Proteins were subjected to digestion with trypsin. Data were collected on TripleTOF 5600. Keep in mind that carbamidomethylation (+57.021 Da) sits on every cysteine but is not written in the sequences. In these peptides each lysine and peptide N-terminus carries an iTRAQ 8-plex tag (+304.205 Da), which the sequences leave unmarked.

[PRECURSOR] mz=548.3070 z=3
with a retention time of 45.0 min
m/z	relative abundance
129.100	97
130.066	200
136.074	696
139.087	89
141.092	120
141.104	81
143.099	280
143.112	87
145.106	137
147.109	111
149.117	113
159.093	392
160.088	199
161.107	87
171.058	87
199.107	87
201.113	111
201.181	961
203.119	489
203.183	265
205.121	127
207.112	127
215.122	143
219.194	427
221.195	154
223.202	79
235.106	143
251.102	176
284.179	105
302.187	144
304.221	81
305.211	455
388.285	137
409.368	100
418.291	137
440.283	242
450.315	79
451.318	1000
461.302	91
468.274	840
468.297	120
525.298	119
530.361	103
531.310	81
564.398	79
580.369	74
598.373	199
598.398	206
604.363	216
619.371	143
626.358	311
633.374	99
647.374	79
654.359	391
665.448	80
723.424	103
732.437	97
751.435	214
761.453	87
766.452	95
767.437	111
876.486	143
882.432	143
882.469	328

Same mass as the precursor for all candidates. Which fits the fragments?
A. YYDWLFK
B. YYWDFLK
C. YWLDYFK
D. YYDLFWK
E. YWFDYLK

Answer: C (YWLDYFK). Matching b and y ions: 3 for A, 3 for B, 8 for C, 2 for D and 4 for E.

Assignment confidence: near certain, 99%
Interpreted peaks: imm(Y) at 136.07; imm(W) at 159.09; a1 at 440.28; y1 at 451.32; b1 at 468.27; y2 at 598.40; a2 at 626.36; b2 at 654.36; y3 at 761.45; b3 at 767.44; y4 at 876.49; b4 at 882.47